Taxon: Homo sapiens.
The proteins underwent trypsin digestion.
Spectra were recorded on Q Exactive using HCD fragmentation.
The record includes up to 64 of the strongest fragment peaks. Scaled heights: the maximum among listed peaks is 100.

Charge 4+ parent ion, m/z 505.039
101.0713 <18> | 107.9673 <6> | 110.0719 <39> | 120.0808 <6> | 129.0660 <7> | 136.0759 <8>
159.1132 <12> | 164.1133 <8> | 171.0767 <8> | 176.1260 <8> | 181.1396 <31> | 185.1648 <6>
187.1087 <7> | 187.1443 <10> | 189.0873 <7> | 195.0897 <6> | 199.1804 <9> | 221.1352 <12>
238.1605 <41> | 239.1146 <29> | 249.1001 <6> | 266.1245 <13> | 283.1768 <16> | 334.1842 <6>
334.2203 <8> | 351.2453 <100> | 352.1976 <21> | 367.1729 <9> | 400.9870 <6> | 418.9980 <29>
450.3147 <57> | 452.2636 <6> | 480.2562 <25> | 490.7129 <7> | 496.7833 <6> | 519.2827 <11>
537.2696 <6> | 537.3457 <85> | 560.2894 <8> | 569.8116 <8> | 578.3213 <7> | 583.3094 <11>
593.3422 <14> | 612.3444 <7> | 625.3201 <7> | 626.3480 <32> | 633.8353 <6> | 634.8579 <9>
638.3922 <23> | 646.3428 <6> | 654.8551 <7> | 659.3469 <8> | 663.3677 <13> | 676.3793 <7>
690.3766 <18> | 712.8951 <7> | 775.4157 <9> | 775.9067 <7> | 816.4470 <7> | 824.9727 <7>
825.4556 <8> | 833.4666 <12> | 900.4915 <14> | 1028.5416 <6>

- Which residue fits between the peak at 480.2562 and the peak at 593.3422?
  A difference of 113.0860 is observed; it matches leucine or isoleucine (L/I), residue mass 113.0841.

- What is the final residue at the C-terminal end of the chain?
  Residue: arginine (R).

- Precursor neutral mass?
  Mass (neutral) 2016.127 Da, computed as (m/z − 1.00728) × 4.

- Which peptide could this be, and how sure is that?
  * ITHQIVDR(+6.02)PGQQTSVIGR(+6.02), 99%

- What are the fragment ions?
  imm Q 101.0713; imm H 110.0719; int SV-CO 159.1132; y1-NH3 164.1133; int TS-H2O 171.0767; y3 2+ 176.1260; y1 181.1396; int SV 187.1087; a2 187.1443; int TS 189.0873; y2-NH3 221.1352; y2 238.1605; int TH 239.1146; int HQ 266.1245; b3-H2O 334.1842; y3-NH3 334.2203; y3 351.2453; b3 352.1976; int THQ 367.1729; y4 450.3147; a4 452.2636; b4 480.2562; y5 537.3457; b5 593.3422; b11 2+ 626.3480; y6 638.3922; y12-NH3 2+ 654.8551; y12 2+ 663.3677; b12 2+ 690.3766; y13 2+ 712.8951; b14-H2O 2+ 775.4157; b14-NH3 2+ 775.9067; y15 2+ 833.4666

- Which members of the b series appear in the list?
  b3, b4, b5, b11 and b12.

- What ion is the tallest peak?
  Ion: y3. m/z: 351.2453. Corresponds to the last 3 residues (IGR), charge 1+.

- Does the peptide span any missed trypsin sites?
  It has none.